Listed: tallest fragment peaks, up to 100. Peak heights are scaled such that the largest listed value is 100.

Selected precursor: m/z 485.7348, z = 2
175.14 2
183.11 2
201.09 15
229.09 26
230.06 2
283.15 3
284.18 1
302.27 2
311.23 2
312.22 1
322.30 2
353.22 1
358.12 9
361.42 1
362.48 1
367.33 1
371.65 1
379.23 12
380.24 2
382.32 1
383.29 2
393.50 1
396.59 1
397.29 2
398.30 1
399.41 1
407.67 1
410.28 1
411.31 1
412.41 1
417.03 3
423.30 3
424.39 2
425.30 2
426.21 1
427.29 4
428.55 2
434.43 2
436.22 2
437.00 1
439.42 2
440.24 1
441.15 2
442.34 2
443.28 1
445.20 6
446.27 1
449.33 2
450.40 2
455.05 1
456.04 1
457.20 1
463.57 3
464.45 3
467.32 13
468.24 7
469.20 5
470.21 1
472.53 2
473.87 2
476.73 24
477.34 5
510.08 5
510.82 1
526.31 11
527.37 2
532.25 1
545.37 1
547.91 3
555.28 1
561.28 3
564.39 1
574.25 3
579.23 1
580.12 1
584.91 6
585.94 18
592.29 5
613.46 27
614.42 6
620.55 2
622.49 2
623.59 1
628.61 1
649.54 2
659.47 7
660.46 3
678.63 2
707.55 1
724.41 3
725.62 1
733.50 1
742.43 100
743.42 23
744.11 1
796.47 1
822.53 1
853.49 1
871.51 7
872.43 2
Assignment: VEESFGFR - 0.99
PTMs: none
Formula: C44H63N11O14
Precursor mass error: -0.6 ppm
Share of listed intensity explained: 60%
Cleavages seen: 6 of 7
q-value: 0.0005
Measured neutral mass: 969.455 Da
Fragment assignments: 201.09 (a2) | 229.09 (b2) | 322.30 (y2) | 358.12 (b3) | 379.23 (y3) | 380.24 (y3 iso1) | 445.20 (b4) | 446.27 (b4 iso1) | 476.73 (prec-18^2) | 526.31 (y4) | 527.37 (y4 iso1) | 574.25 (b5-18) | 592.29 (b5) | 613.46 (y5) | 614.42 (y5 iso1) | 724.41 (y6-18) | 742.43 (y6) | 743.42 (y6 iso1) | 871.51 (y7) | 872.43 (y7 iso1)

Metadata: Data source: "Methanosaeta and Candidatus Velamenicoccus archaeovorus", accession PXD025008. The sample: run type: fraction series; organism: Methanosaeta and Candidatus Velamenicoccus archaeovorus (enrichment culture); material: cells; medium: methanogenic medium with limonene as carbon source; fraction: gel slice 02. Proteolysis: trypsin. MS instrument: LTQ Orbitrap Velos | fragmentation: CID. MS2 resolution: low (0.5 m/z tolerance).